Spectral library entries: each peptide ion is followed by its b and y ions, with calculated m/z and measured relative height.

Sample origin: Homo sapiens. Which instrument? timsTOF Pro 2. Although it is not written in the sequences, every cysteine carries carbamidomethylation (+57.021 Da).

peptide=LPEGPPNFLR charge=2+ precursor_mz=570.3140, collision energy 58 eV
175.119	27	y1
211.144	15	b2
288.203	16	y2
340.187	12	b3
397.208	14	b4
435.271	25	y3
549.314	20	y4
646.367	41	y5
743.420	51	y6
800.441	100	y7
929.484	43	y8
1026.537	15	y9

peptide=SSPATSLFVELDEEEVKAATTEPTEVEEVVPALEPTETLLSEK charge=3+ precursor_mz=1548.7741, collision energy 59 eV
444.209	58	b5
690.403	11	y6
714.385	60	y13^2
763.919	92	y14^2
791.393	100	b8
890.462	13	b9
1017.546	45	y9
1146.589	32	y10
1259.673	25	y11
1330.710	27	y12
1427.763	55	y13
1505.701	40	b14
1526.831	47	y14
1570.311	12	y29^2
1625.900	12	y15
1634.743	41	b15
1754.942	58	y16
1814.388	48	b34^2

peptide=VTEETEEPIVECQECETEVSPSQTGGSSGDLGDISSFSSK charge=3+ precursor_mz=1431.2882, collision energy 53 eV
147.113	50	y1
321.177	47	y3
330.166	42	b3
459.209	47	b4
468.245	60	y4
555.277	100	y5
560.256	44	b5
642.309	39	y6
689.299	34	b6
755.393	23	y7
818.341	81	b7
865.397	58	y18^2
870.420	32	y8
915.394	30	b8
927.442	47	y9
957.440	66	y20^2
1000.956	54	y21^2
1028.478	24	b9
1040.526	32	y10
1127.547	42	b10
1155.553	17	y11
1165.535	7	y24^2
1212.574	33	y12
1256.589	17	b11
1299.606	46	y13
1386.638	32	y14
1416.620	26	b12
1443.660	10	y15
1500.681	33	y16
1544.678	29	b13
1601.729	19	y17
1632.693	33	y31^2
1673.721	8	b14
1729.787	17	y18
1816.820	45	y19
1833.752	35	b15
1913.872	22	y20
1962.794	13	b16

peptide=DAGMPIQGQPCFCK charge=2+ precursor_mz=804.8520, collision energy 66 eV
187.071	100	b2
244.093	41	b3
307.143	71	y2
454.212	88	y3
614.242	77	y4
711.295	80	y5
896.375	36	y7
1234.571	59	y10

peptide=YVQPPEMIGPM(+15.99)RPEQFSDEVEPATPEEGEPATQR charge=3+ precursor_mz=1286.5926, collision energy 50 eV
175.119	56	y1
391.198	62	b3
404.225	61	y3
488.250	28	b4
557.262	70	y10^2
572.315	51	y5
585.303	19	b5
607.786	74	y11^2
691.831	63	y13^2
701.358	37	y6
714.346	18	b6
758.379	46	y7
845.386	28	b7
887.422	33	y8
958.470	33	b8
1002.471	60	b17^2
1016.464	26	y9
1044.971	67	y19^2
1113.517	100	y10
1214.565	36	y11
1259.580	8	b11
1285.602	36	y12
1322.607	15	b23^2
1382.655	94	y13
1422.143	41	y25^2
1450.654	15	y26^2
1511.697	66	y14
1512.734	52	b13
1610.766	28	y15
1637.237	38	y29^2
1641.776	50	b14
1685.764	31	y30^2
1727.776	14	b31^2
1734.290	44	y31^2
1739.808	37	y16
1941.867	38	y18

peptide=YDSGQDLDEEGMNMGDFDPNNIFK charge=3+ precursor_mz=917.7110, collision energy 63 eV
261.158	25	y4^2
279.098	28	b2
294.181	39	y2
366.130	32	b3
366.706	35	y6^2
407.265	56	y3
423.151	22	b4
497.753	56	y8^2
521.308	23	y4
551.210	35	b5
555.267	21	y9^2
635.351	22	y5
666.237	35	b6
706.319	11	y12^2
732.404	94	y6
771.839	25	y13^2
779.321	29	b7
800.350	21	y14^2
847.431	52	y7
894.348	22	b8
994.499	37	y8
1023.390	50	b9
1109.526	15	y9
1152.433	23	b10
1166.548	100	y10
1193.502	5	y21^2
1209.454	25	b11
1297.588	29	y11
1340.495	4	b12
1411.631	22	y12
1454.538	17	b13
1585.578	4	b14
1599.693	20	y14
1728.736	5	y15

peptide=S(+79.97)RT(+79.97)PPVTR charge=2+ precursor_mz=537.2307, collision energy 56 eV
175.119	28	y1
276.167	30	y2
324.107	17	b2
375.235	19	y3
472.288	29	y4
569.341	100	y5